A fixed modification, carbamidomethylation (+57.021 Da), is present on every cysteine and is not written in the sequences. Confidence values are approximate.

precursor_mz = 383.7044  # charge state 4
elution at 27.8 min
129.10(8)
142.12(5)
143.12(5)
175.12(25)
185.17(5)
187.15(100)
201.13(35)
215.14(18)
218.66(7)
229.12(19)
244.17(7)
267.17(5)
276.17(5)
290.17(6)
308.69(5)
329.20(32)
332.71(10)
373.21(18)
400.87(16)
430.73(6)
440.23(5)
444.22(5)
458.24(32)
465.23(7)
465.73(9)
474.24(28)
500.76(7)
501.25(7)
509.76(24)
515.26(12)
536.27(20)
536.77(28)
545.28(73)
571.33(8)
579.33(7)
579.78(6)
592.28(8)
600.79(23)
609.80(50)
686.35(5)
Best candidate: TIVEAASDEERLKA
Match probability: 90%
Modified residues: none; Chemical formula: C64H110N18O25; Bonds covered: 8 of 13; Protein: Histone PARylation factor 1 (HPF1, Q9NWY4)
Fragment matches:
y5 2+ 308.69
y6 2+ 373.21
y7 2+ 430.73
y8 2+ 474.24
y9 2+ 509.76
y10 2+ 545.28
y11 2+ 609.80
b2 215.14
y2-NH3 201.13
y8-H2O 2+ 465.23
y8-NH3 2+ 465.73
y9-H2O 2+ 500.76
y9-NH3 2+ 501.25
y10-H2O 2+ 536.27
y10-NH3 2+ 536.77
y11-H2O 2+ 600.79
b11-H2O 2+ 592.28
a2 187.15

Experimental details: Taxon: Homo sapiens. How were the ions fragmented? By HCD.